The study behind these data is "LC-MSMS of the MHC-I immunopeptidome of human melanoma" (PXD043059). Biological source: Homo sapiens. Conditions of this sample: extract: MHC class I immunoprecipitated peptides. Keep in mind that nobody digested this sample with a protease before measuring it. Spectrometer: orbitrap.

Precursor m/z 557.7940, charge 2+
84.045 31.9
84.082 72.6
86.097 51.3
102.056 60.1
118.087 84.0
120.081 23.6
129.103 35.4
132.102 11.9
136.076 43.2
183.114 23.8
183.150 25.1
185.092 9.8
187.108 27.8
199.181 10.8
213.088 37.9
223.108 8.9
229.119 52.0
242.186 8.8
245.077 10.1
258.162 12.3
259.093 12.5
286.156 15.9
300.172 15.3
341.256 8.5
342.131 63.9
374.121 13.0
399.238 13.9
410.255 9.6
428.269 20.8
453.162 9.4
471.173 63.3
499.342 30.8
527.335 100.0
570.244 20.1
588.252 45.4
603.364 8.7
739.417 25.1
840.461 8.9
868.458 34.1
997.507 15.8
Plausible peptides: {"KLWVPDEEV": "almost certain"}
Modifications: none; Calculated mass: 1113.5706 Da; Precursor mass error: +2.5 ppm; Bonds covered: 6 of 8; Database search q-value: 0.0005; Taxon: Homo sapiens; Observed mass: 1113.573 Da; Residues the ladder does not order: K1-L2, P5-D6
Fragment matches:
84.045 31.9 (E-H2O immonium)
84.082 72.6 (K-NH3 immonium)
86.097 51.3 (L/I immonium)
102.056 60.1 (E immonium)
118.087 84.0 (y1)
120.081 23.6 (unknown)
129.103 35.4 (unknown)
132.102 11.9 (unknown)
136.076 43.2 (unknown)
183.114 23.8 (unknown)
183.150 25.1 (unknown)
185.092 9.8 (unknown)
187.108 27.8 (unknown)
199.181 10.8 (unknown)
213.088 37.9 (unknown)
223.108 8.9 (unknown)
229.119 52.0 (y2-H2O)
242.186 8.8 (b2)
245.077 10.1 (unknown)
258.162 12.3 (unknown)
259.093 12.5 (unknown)
286.156 15.9 (unknown)
300.172 15.3 (unknown)
341.256 8.5 (unknown)
342.131 63.9 (internal PDE)
374.121 13.0 (internal DEE)
399.238 13.9 (internal LWV)
410.255 9.6 (b3-H2O)
428.269 20.8 (b3)
453.162 9.4 (unknown)
471.173 63.3 (internal PDEE)
499.342 30.8 (a4)
527.335 100.0 (b4)
570.244 20.1 (y5-H2O)
588.252 45.4 (y5)
603.364 8.7 (unknown)
739.417 25.1 (b6)
840.461 8.9 (a7)
868.458 34.1 (b7)
997.507 15.8 (b8)